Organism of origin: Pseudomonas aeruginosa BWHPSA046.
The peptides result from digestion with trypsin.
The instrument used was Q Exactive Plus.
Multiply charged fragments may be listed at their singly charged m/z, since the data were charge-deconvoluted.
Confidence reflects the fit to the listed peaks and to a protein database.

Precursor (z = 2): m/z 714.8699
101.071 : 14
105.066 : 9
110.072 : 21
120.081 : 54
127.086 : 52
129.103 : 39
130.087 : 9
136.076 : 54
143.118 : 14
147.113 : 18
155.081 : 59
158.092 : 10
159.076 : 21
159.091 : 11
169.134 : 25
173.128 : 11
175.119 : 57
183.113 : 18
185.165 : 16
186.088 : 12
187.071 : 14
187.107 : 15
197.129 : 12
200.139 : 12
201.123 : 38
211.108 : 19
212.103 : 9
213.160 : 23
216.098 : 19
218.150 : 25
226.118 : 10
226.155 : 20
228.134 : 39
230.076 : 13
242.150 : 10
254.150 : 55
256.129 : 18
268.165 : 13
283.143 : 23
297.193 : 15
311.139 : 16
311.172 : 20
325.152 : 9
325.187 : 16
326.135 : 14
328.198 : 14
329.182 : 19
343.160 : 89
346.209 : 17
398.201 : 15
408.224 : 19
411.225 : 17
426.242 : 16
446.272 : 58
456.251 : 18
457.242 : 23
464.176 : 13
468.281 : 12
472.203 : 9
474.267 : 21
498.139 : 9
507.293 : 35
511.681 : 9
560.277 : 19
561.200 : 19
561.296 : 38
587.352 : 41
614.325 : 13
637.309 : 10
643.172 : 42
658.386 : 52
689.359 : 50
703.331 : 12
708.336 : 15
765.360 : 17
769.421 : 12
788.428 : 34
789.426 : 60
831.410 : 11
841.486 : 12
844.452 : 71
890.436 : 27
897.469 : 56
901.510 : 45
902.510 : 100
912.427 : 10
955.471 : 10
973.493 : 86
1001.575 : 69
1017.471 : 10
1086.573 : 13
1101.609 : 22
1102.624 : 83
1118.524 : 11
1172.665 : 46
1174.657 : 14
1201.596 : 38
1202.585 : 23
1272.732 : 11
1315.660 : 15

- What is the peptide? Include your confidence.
  LNDLEE[+57.0215]ALQQAK
Confidence: probable
Could also be: LNDLE[+57.0215]EALQQAK - unlikely
The fragments leave the site open.

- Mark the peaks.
  147.113 is y1, 218.150 is y2, 346.209 is y3, 474.267 is y4, 587.352 is y5, 658.386 is y6, 844.452 is y7, 973.493 is y8, 1086.573 is y9, 1201.596 is y10, 1315.660 is y11, 228.134 is b2, 343.160 is b3, 456.251 is b4, 955.471 is b8, 129.103 is y1-18, 130.087 is y1-17, 201.123 is y2-17, 328.198 is y3-18, 329.182 is y3-17, 457.242 is y4-17, 211.108 is b2-17, 325.152 is b3-18, 326.135 is b3-17, 200.139 is a2, 472.203 is NDLE internal, 101.071 is imm(Q)

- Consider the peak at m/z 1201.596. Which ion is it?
  The peak at m/z 1201.596 comes from y10, that is, the last 10 residues (DLEEALQQAK), charge 1+.